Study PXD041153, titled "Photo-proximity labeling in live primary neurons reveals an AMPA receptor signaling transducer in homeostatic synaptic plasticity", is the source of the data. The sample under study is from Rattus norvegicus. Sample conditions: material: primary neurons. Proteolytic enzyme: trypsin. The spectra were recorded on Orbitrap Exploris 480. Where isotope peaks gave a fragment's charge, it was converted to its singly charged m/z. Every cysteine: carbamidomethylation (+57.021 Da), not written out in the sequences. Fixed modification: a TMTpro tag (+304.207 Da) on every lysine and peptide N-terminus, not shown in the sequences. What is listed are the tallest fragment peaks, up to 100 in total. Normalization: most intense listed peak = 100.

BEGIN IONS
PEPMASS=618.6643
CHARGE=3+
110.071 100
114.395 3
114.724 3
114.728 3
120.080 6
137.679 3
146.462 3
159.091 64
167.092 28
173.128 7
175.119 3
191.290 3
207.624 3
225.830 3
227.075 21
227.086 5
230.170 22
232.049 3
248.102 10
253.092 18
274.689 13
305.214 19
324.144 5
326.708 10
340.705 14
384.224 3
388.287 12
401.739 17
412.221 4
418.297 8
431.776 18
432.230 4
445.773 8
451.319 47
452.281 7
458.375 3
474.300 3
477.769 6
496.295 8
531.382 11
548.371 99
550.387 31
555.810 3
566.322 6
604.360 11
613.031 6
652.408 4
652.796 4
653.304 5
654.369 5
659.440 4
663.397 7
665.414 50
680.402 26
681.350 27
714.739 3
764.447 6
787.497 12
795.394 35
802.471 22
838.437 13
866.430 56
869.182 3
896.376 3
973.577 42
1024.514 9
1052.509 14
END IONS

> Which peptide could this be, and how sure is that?
FNDNAWHDVK
Assignment confidence: 0.99
Other candidates: none in contention

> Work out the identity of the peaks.
y1 (451.319); y2 (550.387); y3 (665.414); y4 (802.471); y4²⁺ (401.739); b1 (452.281); b2 (566.322); b3 (681.350); b4 (795.394); b5 (866.430); b6 (1052.509); b8²⁺ (652.796); a5 (838.437); a6 (1024.514); int. HD (253.092); int. WH (324.144); immonium H (110.071); immonium F (120.080); immonium W (159.091); cleaved tag (305.214); b8²⁺ M+1 (653.304)